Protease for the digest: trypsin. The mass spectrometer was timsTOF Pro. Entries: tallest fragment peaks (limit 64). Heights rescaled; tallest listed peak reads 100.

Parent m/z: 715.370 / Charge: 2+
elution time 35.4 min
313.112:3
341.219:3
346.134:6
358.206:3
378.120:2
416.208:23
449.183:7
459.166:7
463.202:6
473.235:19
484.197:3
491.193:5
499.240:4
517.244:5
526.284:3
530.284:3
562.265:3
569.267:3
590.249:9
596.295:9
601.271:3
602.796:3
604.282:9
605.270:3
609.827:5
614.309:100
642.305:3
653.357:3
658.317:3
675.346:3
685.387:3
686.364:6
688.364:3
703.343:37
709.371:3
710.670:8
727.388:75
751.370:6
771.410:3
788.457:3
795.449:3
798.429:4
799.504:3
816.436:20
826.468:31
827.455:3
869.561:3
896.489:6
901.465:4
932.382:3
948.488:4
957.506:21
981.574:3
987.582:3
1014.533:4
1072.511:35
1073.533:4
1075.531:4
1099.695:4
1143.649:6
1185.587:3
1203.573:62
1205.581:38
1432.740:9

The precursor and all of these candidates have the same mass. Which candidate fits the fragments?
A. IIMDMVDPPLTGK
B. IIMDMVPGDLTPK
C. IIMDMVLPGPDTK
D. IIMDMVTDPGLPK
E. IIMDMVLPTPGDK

E

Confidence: 99%
Ion assignments: 416.21 [y4], 473.24 [b4], 596.30 [y6-H2O], 604.28 [b5], 614.31 [y6], 703.34 [b6], 727.39 [y7], 798.43 [b7-H2O], 816.44 [b7], 826.47 [y8], 957.51 [y9], 1014.53 [b9], 1185.59 [y11-H2O], 1203.57 [y11]